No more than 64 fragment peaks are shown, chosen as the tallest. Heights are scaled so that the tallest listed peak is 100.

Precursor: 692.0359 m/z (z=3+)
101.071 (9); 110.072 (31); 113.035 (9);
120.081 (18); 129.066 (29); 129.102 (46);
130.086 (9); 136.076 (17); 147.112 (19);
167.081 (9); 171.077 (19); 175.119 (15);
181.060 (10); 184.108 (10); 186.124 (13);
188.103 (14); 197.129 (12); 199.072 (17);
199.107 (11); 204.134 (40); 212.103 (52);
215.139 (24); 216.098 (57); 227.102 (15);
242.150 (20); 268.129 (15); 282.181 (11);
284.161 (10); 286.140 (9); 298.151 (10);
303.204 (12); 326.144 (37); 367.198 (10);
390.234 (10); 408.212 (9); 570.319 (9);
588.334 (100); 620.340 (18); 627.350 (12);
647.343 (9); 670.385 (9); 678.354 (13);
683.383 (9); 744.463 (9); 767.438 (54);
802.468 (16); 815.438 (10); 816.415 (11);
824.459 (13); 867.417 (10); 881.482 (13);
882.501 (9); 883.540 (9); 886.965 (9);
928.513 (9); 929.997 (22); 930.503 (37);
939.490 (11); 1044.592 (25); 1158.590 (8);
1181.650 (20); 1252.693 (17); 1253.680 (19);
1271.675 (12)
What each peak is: 147.112 y1, 204.134 y2, 303.204 y3, 390.234 y4, 588.334 y6, 802.468 y8, 1044.592 y10, 1181.650 y11, 1252.693 y12, 683.383 y13^2, 767.438 y15^2, 824.459 y16^2, 881.482 y17^2, 929.997 y18^2, 620.340 y18^3, 216.098 b2, 129.102 y1-H2O, 130.086 y1-NH3, 186.124 y2-H2O, 570.319 y6-H2O, 199.072 b2-NH3, 188.103 a2, 184.108 internal NP-CO, 197.129 internal TI-H2O, 199.107 internal PT, 212.103 internal NP, 215.139 internal TI, 268.129 internal PTS-H2O, 282.181 internal PAL, 286.140 internal PTS, 326.144 internal NPN, 110.072 immonium H, 930.503 y18^2+i
Proposed sequence: TNPNNPALAHLETIPTSVGK - 0.99
Chemical formula: C90H148N26O30
Theoretical neutral mass: 2073.0855 Da
Error: +0.2 ppm
Bond coverage: 14 of 19
Protein: Delta(14)-sterol reductase (DPMN_089177, A0A9D4QYK9)
Residues: 424-443
Order taken from the database: T1-N2, P6-A7, L11-E12, T13-I14, P15-T16

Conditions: The sample under study is from Dreissena rostriformis bugensis. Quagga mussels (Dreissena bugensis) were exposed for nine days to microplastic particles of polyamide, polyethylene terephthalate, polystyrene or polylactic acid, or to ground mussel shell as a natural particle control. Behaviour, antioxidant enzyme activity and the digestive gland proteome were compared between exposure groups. Sample details: material: digestive gland. The sample was digested using trypsin. The instrument in this experiment was Q Exactive HF-X.